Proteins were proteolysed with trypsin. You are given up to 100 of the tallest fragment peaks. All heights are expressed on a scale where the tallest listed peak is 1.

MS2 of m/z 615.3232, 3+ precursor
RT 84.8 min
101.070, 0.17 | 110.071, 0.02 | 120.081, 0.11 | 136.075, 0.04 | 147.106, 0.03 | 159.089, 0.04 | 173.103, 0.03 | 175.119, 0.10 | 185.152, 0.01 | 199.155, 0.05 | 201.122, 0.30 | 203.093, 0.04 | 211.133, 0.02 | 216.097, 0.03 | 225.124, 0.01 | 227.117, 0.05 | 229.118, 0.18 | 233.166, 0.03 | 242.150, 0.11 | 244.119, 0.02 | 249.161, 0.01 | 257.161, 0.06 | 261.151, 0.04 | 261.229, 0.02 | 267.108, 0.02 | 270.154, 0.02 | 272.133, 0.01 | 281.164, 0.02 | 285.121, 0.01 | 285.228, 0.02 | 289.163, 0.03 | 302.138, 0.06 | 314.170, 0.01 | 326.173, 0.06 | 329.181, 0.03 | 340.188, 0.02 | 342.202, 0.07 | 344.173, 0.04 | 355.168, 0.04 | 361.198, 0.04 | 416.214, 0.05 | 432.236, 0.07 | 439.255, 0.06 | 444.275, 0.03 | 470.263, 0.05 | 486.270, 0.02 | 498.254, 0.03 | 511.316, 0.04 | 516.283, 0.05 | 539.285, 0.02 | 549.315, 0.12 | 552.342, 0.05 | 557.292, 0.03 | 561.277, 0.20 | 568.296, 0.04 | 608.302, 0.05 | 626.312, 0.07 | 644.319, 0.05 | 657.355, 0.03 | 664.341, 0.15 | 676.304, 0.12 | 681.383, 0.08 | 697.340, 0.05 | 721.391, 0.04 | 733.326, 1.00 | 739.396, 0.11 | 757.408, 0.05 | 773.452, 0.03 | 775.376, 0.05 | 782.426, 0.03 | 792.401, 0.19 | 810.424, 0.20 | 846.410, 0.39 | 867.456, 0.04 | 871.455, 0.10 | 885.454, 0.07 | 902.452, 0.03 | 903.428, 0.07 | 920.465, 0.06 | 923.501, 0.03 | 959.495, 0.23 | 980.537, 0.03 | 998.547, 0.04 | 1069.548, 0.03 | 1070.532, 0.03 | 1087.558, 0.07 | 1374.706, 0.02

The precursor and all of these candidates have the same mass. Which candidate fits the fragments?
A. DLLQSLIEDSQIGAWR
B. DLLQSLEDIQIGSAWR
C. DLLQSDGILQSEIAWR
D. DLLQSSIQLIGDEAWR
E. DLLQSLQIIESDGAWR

Answer: D
Totals of matched b and y ions: 8 for A, 8 for B, 8 for C, 17 for D and 8 for E.

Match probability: 0.99
Explained peaks: 175.119 y1, 361.198 y2, 432.236 y3, 561.277 y4, 676.304 y5, 733.326 y6, 846.410 y7, 959.495 y8, 1087.558 y9, 1374.706 y12, 229.118 b2, 342.202 b3, 470.263 b4, 557.292 b5, 644.319 b6, 757.408 b7, 998.547 b9, 344.173 y2-NH3, 1069.548 y9-H2O, 1070.532 y9-NH3, 539.285 b5-H2O, 626.312 b6-H2O, 739.396 b7-H2O, 867.456 b8-H2O, 980.537 b9-H2O, 201.122 a2, 216.097 internal QS, 242.150 internal LQ, 329.181 internal LQS, 416.214 internal LQSS, 101.070 imm Q, 159.089 imm W